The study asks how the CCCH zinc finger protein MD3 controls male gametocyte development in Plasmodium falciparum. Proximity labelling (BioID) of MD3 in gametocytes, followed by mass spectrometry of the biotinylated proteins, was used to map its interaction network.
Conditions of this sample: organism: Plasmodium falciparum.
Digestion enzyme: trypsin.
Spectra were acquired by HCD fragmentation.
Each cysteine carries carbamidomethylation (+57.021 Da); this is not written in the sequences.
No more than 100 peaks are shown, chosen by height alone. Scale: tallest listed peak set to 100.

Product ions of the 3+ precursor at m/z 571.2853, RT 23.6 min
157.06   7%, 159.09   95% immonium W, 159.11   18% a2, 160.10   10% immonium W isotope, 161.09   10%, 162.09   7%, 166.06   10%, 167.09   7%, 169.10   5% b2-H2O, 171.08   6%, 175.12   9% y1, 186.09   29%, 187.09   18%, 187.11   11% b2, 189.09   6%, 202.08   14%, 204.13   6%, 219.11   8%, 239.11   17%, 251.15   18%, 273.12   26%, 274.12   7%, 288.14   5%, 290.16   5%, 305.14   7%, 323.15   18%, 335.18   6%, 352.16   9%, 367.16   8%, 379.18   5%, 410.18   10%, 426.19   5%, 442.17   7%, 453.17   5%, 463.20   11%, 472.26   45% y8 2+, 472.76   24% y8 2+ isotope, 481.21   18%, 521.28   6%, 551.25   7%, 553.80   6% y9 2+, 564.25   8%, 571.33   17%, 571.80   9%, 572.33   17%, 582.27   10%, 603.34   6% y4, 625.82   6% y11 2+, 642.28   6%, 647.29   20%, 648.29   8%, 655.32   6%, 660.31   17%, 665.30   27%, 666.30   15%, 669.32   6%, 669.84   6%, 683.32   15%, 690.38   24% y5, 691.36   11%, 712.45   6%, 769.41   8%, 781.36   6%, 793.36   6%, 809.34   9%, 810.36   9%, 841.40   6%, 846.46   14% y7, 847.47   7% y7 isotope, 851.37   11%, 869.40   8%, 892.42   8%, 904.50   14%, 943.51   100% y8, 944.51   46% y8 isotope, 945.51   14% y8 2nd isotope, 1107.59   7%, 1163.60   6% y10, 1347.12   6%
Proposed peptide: VSTSSSGYPGVSWNKR (secure)
Monoisotopic mass: 1710.8325 Da; Share of listed intensity explained: 41%; Bonds covered: 9 of 15; Residues the ladder does not order: V1-S2, T3-S5, G10-V11, W13-K15